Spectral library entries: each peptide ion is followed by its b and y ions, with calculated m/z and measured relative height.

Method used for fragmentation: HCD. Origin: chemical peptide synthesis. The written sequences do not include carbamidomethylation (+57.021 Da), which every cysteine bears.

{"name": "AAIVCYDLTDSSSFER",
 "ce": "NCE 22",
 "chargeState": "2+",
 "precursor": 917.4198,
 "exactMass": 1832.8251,
 "mzs": [143.081, 175.119, 256.166, 304.162, 355.234, 451.230, 515.265, 538.262, 625.294, 660.291, 678.328, 712.326, 740.306, 789.841, 793.355, 827.353, 846.383, 881.901, 906.439, 928.401, 1007.487, 1041.485, 1122.514, 1156.512, 1209.546, 1296.578, 1319.575, 1383.610, 1479.606, 1530.678, 1578.674, 1659.721, 1691.758],
 "intensities": [25, 80, 779, 99, 505, 92, 312, 143, 160, 12, 220, 264, 295, 658, 223, 448, 230, 27, 222, 723, 128, 309, 93, 637, 55, 23, 684, 11, 999, 14, 277, 21, 9],
 "assignment": ["b2", "y1", "b3", "y2", "b4", "y3", "b5", "y4", "y5", "y11^2", "b6", "y6", "y12^2", "y13^2", "b7", "y7", "y14^2", "y15^2", "b8", "y8", "b9", "y9", "b10", "y10", "b11", "b12", "y11", "b13", "y12", "b14", "y13", "b15", "y14"]}

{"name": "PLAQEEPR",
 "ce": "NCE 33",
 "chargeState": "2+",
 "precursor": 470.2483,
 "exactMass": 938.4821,
 "mzs": [175.119, 211.144, 272.172, 401.214, 530.257, 658.315, 729.353, 842.437],
 "intensities": [172, 335, 400, 72, 117, 228, 999, 505],
 "assignment": ["y1", "b2", "y2", "y3", "y4", "y5", "y6", "y7"]}

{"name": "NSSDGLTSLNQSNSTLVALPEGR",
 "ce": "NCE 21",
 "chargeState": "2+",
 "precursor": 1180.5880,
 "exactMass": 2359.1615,
 "mzs": [175.119, 232.140, 361.183, 404.141, 458.236, 571.320, 574.247, 642.357, 675.294, 741.425, 762.326, 854.509, 875.411, 893.968, 955.557, 979.021, 989.453, 1036.535, 1042.589, 1080.051, 1117.512, 1123.567, 1156.632, 1204.544, 1243.664, 1318.587, 1371.723, 1405.619, 1485.766, 1506.667, 1598.850, 1619.751, 1685.882, 1718.819, 1786.929, 1789.856, 1902.940],
 "intensities": [13, 46, 9, 6, 999, 259, 31, 309, 41, 123, 15, 42, 26, 7, 27, 26, 22, 9, 31, 19, 37, 12, 28, 17, 56, 12, 30, 12, 75, 11, 27, 27, 48, 75, 35, 66, 163],
 "assignment": ["y1", "y2", "y3", "b4", "y4", "y5", "b6", "y6", "b7", "y7", "b8", "y8", "b9", "y17^2", "y9", "y19^2", "b10", "y20^2", "y10", "y21^2", "b11", "y22^2", "y11", "b12", "y12", "b13", "y13", "b14", "y14", "b15", "y15", "b16", "y16", "b17", "y17", "b18", "b19"]}